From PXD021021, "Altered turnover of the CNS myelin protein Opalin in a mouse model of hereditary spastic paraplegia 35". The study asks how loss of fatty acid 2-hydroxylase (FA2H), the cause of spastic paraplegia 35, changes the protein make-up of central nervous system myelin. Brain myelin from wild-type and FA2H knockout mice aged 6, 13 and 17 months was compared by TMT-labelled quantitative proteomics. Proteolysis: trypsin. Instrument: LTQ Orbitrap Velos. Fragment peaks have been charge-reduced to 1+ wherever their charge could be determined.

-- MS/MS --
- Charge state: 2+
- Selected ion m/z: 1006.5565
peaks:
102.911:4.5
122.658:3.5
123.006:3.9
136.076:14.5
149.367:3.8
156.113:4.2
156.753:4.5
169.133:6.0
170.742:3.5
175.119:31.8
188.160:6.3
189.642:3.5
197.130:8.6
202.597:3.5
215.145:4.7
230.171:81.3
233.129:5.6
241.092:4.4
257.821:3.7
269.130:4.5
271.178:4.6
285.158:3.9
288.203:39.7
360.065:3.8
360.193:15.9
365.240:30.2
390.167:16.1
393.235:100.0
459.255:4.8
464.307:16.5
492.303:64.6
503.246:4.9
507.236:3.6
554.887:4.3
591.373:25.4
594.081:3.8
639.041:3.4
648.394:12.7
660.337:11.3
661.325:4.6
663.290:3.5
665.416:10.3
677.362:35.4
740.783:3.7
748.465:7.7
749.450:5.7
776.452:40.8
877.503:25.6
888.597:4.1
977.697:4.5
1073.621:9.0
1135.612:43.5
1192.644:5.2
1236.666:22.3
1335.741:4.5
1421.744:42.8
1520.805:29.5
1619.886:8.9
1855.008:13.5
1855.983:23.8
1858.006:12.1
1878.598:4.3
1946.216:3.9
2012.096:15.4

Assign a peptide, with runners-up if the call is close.
1. (tmt)-YVVGQTPVYVPYEIR (prob. 99%)

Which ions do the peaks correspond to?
{"393.235": "b1+", "230.171": "whole tag", "492.303": "b2+", "1135.612": "y9+", "1421.744": "y12+", "776.452": "b5+", "288.203": "y2+", "677.362": "y5+", "175.119": "y1+", "365.240": "a1+", "1520.805": "y13+", "877.503": "b6+", "591.373": "b3+", "464.307": "a2+", "390.167": "int PYE", "360.193": "int PVY", "2012.096": "precursor+", "136.076": "immonium Y", "648.394": "b4+", "660.337": "y5-NH3+", "1073.621": "b8+", "1619.886": "y14+", "197.130": "int PV", "169.133": "int PV-CO", "271.178": "y2-NH3+", "1335.741": "b10+", "285.158": "int VGQ"}